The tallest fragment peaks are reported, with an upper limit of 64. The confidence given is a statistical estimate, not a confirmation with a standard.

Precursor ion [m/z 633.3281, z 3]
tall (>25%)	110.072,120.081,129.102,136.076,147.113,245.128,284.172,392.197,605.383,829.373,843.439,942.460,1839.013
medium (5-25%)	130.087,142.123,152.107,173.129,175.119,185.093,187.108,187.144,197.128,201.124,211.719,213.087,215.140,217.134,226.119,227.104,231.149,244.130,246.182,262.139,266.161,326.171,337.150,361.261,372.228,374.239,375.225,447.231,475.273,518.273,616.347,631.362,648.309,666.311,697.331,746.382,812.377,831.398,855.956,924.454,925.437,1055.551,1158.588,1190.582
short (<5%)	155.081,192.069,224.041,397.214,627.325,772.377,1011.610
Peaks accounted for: y1 +K (147.113) | y2 +H (284.172) | y3 +Y (447.231) | y4 +A (518.273) | y5 +I (631.362) | y6 +D (746.382) | y7 +P (843.439) | b2 +KD (244.130) | b6 (666.311) | b7 +Y (829.373) | b8 +L (942.460) | b9 +L (1055.551) | y1-H2O (129.102) | y1-NH3 (130.087) | y2-H2O (266.161) | b2-H2O (226.119) | b2-NH3 (227.104) | b8-H2O (924.454) | b8-NH3 (925.437) | precursor-H2O^3+ (627.325) | int. PD-CO (185.093) | int. PD (213.087) | int. LPD (326.171) | int. PDIAYH (697.331) | immonium H (110.072) | immonium Y (136.076)
Assignment: KDGTYTYLLPDIAYHK - 99%
Mods: none
Precursor mass error: +0.2 ppm
Intensity explained: 53%
Cleavages seen: 11 of 15
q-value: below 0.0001
Source protein: Arginine--tRNA ligase (argS, P46906)
Measured neutral mass: 1896.962 Da
Order taken from the database: K1-D2, G3-T6

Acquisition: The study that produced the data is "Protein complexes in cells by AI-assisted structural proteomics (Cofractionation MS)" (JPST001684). Source species: Bacillus subtilis subsp. subtilis str. 168. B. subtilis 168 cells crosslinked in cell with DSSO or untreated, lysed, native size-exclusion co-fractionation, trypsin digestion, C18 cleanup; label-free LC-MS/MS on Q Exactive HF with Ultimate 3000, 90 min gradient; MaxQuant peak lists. Recorded for this sample: strain: 168. Digestion enzyme: trypsin.